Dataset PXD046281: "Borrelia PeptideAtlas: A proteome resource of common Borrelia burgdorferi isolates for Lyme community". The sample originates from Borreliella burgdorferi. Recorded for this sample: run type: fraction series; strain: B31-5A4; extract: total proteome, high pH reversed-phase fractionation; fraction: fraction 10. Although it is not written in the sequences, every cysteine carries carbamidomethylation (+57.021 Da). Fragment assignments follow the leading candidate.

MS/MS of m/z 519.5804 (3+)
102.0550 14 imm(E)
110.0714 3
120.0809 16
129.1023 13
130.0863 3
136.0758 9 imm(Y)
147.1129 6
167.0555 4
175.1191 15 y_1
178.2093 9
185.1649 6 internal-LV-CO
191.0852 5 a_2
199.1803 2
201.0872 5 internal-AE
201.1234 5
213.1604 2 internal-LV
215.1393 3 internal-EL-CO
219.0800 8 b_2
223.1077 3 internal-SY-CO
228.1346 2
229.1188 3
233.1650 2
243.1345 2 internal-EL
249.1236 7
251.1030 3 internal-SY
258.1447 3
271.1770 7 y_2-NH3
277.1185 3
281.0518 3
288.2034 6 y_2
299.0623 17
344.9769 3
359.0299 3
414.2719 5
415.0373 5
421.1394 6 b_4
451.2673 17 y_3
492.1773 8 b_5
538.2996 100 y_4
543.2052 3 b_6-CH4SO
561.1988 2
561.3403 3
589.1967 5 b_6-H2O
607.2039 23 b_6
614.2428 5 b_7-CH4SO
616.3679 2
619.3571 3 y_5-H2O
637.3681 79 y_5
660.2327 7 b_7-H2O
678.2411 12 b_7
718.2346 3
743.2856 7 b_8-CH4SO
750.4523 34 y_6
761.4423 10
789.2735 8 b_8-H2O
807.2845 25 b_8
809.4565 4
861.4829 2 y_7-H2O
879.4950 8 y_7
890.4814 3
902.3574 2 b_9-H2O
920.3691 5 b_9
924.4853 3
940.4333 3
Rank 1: M(ox)ASDADAELVSYIR (firm, 99%)
Molecular formula: C65H105N17O25S
Mass error: +0.4 ppm
Share of listed intensity explained: 75%